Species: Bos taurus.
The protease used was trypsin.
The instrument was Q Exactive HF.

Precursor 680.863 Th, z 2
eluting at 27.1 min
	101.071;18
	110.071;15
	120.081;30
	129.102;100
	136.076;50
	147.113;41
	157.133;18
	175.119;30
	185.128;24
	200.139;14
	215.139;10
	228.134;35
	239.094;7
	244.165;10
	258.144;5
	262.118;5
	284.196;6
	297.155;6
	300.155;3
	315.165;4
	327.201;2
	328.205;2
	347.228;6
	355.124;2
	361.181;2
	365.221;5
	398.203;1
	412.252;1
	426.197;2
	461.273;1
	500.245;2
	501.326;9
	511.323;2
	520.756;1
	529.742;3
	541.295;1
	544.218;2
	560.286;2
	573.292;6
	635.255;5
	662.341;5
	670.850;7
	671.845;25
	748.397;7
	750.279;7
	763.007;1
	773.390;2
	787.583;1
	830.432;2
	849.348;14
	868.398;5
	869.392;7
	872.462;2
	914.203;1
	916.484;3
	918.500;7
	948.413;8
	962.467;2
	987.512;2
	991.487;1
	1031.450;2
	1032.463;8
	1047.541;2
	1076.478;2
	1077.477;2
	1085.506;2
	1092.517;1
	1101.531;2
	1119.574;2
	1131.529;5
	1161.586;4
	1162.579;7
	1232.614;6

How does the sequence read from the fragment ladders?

The precursor's neutral mass is 1359.711 Da, given m/z 680.863 and charge 2+.

y series | from C-terminus | start H2O + H+ (19.018):
y1 147.113: +128.095 = K
y3 347.228: +200.115 = perhaps L/I + S, or T + V (order unknown)
y4 461.273: +114.045 = N
y6 748.397: +287.124 = perhaps M + R, or T + W (order unknown)
y8 918.500: +170.103 = perhaps A + V, or G + L/I (order unknown)
y9 1047.541: +129.041 = E
y10 1161.586: +114.045 = N
y11 1232.614: +71.028 = A
Last y ion to MH+: 128.10 = K

b series (read from the N-terminus; start 1.007, a proton):
b2 200.139: +199.132 = perhaps A + K (order unknown)
b? 500.245: +300.106 = perhaps H + Y, or N + W (order unknown)
b? 1101.531: +601.286 = a gap of unknown composition
MH+ - H2O - last b ion: 241.18 = perhaps K + L/I (order unknown)

Joining the ladders at b 500.245 and y 918.500: 57.02 = G
Joining the ladders at b 500.245 and y 748.397: 113.08 = L/I
Joining the ladders at b 1101.531 and y 347.228: 87.03 = S
Joining the ladders at b 1101.531 and y 147.113: 113.08 = L/I

These steps get as far as KANEGL<gap 287.124>NSLK, leaving the gaps open. L stands for leucine or isoleucine, which have the same mass.

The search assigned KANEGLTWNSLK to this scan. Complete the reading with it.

TW weighs 287.127, for the gap of 287.124.
Peptide mass: 1359.715 Da (calculated).

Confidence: very strong
Fragment ions:
ion	m/z
y1	147.113
y3	347.228
y4	461.273
y6	748.397
y8	918.500
y9	1047.541
y10	1161.586
y11	1232.614
b2	200.139
b5	500.245
b10	1101.531
y1-H2O	129.102
b3-NH3	297.155
b4-NH3	426.197